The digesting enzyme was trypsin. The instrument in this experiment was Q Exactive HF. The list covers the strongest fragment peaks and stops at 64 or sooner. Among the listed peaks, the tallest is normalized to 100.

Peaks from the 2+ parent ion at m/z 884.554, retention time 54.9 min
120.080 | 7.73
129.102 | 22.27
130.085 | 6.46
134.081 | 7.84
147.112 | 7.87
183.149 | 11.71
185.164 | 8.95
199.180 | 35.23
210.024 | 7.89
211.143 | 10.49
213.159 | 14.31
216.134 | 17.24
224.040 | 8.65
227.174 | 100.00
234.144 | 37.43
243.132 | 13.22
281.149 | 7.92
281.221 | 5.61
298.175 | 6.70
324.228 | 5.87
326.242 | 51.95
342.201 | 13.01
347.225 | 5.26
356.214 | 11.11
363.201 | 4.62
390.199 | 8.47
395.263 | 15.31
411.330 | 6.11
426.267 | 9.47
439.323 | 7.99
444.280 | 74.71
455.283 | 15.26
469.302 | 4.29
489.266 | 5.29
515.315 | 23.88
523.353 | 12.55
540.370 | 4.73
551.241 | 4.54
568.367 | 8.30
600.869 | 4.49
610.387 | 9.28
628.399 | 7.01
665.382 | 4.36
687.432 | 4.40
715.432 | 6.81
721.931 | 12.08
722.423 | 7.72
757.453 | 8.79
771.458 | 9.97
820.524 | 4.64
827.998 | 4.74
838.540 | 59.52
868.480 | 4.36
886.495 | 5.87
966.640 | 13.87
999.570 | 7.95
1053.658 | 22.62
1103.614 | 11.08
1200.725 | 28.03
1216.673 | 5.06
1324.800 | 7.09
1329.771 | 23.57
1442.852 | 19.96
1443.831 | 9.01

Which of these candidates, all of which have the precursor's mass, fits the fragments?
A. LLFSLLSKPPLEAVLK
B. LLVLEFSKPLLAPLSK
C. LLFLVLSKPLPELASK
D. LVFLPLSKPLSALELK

Result: B, LLVLEFSKPLLAPLSK.

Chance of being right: 0.99
Peak labels: 120.080 imm(F), 129.102 y1-H2O, 130.085 y1-NH3, 147.112 y1, 183.149 internal PL-CO, 185.164 internal LV-CO, 199.180 a2, 211.143 internal PL, 213.159 internal LV, 216.134 y2-H2O, 227.174 b2, 234.144 y2, 243.132 internal LE, 298.175 internal PLS, 324.228 internal PLL, 326.242 b3, 342.201 internal VLE, 347.225 y3, 363.201 internal FSK, 390.199 internal LEF, 395.263 internal PLLA, 411.330 a4, 426.267 y4-H2O, 439.323 b4, 444.280 y4, 455.283 internal LVLE, 489.266 internal VLEF, 515.315 y5, 540.370 a5, 568.367 b5, 600.869 y11(2+), 610.387 y6-H2O, 628.399 y6, 665.382 y12(2+), 715.432 b6, 721.931 y13(2+), 771.458 y14(2+), 820.524 y8-H2O, 827.998 y15(2+), 838.540 y8, 966.640 y9, 1053.658 y10, 1200.725 y11, 1324.800 b12, 1329.771 y12, 1442.852 y13